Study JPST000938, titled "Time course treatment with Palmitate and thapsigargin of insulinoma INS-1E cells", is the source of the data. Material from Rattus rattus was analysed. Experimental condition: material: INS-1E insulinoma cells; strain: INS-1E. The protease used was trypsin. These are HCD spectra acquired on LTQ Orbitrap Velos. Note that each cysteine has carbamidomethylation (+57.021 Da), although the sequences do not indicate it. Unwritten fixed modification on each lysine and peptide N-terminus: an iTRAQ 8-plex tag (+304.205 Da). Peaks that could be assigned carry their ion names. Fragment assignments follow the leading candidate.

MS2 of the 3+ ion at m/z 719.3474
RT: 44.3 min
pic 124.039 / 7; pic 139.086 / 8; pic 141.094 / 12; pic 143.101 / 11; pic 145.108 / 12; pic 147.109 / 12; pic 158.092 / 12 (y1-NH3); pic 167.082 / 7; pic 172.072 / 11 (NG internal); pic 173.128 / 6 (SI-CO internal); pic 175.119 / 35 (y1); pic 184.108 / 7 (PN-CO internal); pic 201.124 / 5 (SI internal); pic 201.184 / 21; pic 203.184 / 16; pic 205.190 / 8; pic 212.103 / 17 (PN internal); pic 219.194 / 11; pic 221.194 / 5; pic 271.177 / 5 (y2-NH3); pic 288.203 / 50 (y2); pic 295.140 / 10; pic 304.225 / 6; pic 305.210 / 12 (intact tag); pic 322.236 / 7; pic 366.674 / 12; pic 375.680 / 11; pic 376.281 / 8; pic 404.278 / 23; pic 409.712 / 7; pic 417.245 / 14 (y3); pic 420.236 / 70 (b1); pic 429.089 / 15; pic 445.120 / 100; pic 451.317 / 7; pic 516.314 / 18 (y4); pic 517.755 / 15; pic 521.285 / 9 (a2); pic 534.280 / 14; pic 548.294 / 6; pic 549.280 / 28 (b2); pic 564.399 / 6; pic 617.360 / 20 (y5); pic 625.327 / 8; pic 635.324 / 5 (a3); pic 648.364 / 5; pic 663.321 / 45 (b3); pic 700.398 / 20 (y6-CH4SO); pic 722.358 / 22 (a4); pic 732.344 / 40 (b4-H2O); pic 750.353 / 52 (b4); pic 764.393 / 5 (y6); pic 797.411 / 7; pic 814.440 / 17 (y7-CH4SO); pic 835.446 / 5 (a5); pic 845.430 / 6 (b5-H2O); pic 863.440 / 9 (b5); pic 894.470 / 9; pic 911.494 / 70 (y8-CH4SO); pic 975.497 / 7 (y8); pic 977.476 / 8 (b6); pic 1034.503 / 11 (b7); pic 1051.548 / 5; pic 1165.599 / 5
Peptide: DENSINGM(+15.99)PNM(+15.99)TVELR
Est. probability: 99%
PTMs: oxidation on M8 and oxidation on M11
Calculated monoisotopic mass: 2155.0192 Da
Precursor error: +0.5 ppm
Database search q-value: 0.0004
Protein: Glycogen debranching enzyme (Agl, A6HVA9)
Neutral mass: 2155.020 Da
Residues whose order the peaks leave open: P9-N10